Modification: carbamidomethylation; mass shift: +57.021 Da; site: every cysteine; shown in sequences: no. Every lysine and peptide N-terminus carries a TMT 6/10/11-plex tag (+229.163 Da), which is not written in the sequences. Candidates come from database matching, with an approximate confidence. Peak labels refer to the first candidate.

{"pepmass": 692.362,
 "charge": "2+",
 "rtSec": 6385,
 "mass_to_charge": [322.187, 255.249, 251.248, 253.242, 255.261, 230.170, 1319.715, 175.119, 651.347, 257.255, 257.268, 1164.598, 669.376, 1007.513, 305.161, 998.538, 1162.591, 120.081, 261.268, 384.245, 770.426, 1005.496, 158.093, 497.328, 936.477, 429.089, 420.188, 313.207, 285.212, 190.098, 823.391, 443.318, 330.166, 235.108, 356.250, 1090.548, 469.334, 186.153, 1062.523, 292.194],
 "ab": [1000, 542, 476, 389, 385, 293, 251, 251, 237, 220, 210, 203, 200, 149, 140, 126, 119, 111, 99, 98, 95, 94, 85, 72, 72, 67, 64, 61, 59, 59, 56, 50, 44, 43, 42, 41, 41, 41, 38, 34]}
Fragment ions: imm(F) (120.081), y1-NH3 (158.093), y1 (175.119), whole tag (230.170), y2-NH3 (305.161), y2 (322.187), internal DTI (330.166), b2-CH4SO (384.245), y3-NH3 (420.188), b3-CH4SO (497.328), y5 (651.347), b5-CH4SO (669.376), b6-CH4SO (770.426), y7 (823.391), y8 (936.477), b8-CH4SO (998.538), y9 (1007.513)
Match: M(+15.99)AIGDTIDFR - 99%
Formula: C57[13C]4H99N14[15N]O19S
Theoretical neutral mass: 1382.7067 Da
Explained intensity: 46%
Backbone bonds with an ion: 6 of 9
Taxon: Cyprinodon variegatus
Order not shown by the fragments: G4-D5, T6-D8

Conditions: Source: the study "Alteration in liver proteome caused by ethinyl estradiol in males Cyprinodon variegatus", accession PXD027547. The sample is from Cyprinodon variegatus. Sample conditions: run type: fraction series; material: liver; sex: male; TMT mix: 5 ethinyl estradiol 100 ng/L pools and 5 solvent control (DMSO) pools; time: 7 days exposure. enzyme=trypsin. The spectra were recorded on LTQ Orbitrap Elite.